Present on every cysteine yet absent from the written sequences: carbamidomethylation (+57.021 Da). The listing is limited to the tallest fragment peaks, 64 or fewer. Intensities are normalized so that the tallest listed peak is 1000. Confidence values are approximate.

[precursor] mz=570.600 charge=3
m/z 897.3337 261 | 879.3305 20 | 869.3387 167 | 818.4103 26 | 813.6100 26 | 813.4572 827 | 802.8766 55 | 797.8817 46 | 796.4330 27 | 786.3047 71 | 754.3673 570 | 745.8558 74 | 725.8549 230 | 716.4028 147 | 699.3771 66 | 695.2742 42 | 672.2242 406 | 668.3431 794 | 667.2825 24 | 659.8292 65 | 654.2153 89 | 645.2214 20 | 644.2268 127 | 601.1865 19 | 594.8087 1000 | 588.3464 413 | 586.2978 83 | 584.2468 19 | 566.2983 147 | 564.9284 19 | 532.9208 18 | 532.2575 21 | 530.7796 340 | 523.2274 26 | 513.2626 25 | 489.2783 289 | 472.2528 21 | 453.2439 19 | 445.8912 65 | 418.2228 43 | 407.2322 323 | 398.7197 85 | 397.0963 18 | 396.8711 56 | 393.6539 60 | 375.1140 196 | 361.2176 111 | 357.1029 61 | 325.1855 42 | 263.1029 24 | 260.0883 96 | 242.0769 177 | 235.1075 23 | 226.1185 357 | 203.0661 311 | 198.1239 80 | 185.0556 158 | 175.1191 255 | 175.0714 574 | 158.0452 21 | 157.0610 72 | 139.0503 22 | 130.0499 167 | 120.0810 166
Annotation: nothing assigned
Top candidate: no peptide assigned
Measured neutral mass: 1708.778 Da

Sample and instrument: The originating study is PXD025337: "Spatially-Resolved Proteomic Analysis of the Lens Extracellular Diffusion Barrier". Material from Bos taurus was analysed. Recorded for this sample: material: lens cortex (laser capture microdissected). The proteins had been digested by trypsin. The peptide ions were fragmented by HCD; the mass spectrometer was Q Exactive Plus.